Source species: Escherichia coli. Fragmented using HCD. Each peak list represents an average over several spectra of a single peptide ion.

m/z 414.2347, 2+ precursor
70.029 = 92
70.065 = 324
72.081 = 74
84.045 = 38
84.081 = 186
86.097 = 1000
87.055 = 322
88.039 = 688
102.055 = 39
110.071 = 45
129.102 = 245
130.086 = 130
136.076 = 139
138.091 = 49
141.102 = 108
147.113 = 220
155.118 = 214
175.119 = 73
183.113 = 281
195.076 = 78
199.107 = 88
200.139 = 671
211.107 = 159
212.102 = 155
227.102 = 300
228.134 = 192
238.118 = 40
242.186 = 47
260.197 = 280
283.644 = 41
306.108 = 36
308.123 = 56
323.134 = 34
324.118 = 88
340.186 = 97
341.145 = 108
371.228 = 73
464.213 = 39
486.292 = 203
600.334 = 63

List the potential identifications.
1. NLNPELK - 99%

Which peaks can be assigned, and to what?
70.065 is imm P | 84.045 is imm E-H2O | 84.081 is imm K-NH3 | 86.097 is imm L/I | 87.055 is a1 | 102.055 is imm E | 129.102 is y1-H2O | 130.086 is y1-NH3 | 147.113 is y1 | 199.107 is internal PE-CO | 200.139 is a2 | 211.107 is b2-NH3 | 212.102 is internal NP | 227.102 is internal PE | 228.134 is b2 | 242.186 is y2-H2O | 260.197 is y2 | 323.134 is internal NPE-H2O | 340.186 is internal PEL | 341.145 is internal NPE | 371.228 is y3-H2O | 486.292 is y4 | 600.334 is y5

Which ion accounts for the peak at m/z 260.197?
m/z 260.197: y2, the last 2 residues (LK), charge 1+.